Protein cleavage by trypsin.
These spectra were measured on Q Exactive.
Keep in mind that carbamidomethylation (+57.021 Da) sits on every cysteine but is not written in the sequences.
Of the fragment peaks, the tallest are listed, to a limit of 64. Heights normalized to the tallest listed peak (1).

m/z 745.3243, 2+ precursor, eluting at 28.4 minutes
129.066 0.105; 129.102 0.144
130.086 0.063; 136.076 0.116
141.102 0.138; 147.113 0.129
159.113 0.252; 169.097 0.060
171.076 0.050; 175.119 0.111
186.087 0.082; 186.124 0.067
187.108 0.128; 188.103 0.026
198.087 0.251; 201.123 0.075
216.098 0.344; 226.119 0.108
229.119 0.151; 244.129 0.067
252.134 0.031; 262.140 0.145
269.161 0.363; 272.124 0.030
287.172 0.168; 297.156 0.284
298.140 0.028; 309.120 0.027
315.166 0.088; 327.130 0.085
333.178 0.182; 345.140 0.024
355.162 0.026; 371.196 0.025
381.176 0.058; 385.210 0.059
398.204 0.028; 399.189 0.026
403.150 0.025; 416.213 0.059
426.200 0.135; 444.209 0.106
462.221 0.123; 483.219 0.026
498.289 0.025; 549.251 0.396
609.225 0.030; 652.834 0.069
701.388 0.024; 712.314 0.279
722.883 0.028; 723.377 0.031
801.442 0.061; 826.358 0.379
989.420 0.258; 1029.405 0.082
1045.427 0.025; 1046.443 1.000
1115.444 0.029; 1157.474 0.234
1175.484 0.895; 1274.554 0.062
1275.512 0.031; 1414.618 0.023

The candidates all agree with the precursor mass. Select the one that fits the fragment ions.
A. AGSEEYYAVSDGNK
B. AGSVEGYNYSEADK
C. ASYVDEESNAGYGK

B, which is AGSVEGYNYSEADK. Compare the matched b and y ions: 5 for A, 16 for B and 1 for C.

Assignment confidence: 0.99
Peak labels: y1 +K at 147.113, y2 +D at 262.140, y3 +A at 333.178, y4 +E at 462.221, y5 +S at 549.251, y6 +Y at 712.314, y7 +N at 826.358, y8 +Y at 989.420, y9 +G at 1046.443, y10 +E at 1175.484, y11 +V at 1274.554, b2 +AG at 129.066, b3 +S at 216.098, b4 +V at 315.166, b5 +E at 444.209, b11 at 1157.474, y1-H2O at 129.102, y1-NH3 at 130.086, y2-H2O at 244.129, b3-H2O at 198.087, b4-H2O at 297.156, b5-H2O at 426.200, b6-H2O at 483.219, a3 at 188.103, a4 at 287.172, a5 at 416.213, internal SV-CO at 159.113, internal SV-H2O at 169.097, internal SV at 187.108, internal VE-CO at 201.123, internal VE at 229.119, immonium Y at 136.076